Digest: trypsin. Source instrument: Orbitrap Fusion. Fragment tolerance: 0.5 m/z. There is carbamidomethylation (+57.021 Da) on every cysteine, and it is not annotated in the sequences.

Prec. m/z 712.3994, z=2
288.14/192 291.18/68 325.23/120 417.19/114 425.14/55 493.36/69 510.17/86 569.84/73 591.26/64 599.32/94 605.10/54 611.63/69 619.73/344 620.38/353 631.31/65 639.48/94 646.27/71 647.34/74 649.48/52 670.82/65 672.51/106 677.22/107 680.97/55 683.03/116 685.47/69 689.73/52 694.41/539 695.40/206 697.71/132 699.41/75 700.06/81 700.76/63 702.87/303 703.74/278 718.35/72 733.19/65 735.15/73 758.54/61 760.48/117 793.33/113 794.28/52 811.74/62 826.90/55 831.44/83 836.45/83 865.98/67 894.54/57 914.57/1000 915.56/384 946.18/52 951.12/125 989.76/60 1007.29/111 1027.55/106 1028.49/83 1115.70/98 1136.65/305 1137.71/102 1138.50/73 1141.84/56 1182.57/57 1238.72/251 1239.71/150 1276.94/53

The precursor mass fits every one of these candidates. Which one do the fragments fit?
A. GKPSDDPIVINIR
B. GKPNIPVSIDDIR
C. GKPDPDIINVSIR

Answer: B

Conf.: confident, 99%
Peak annotations: y2 = 288.14; y5 = 631.31; y6 = 718.35; y8 = 914.57; y9 = 1027.55; y11 = 1238.72; y11(2+) = 619.73; b5 = 510.17; b8 = 793.33; b11 = 1136.65; b5-NH3 = 493.36; b8+i = 794.28; y8+i = 915.56; y9+i = 1028.49; b11+i = 1137.71; y11+i = 1239.71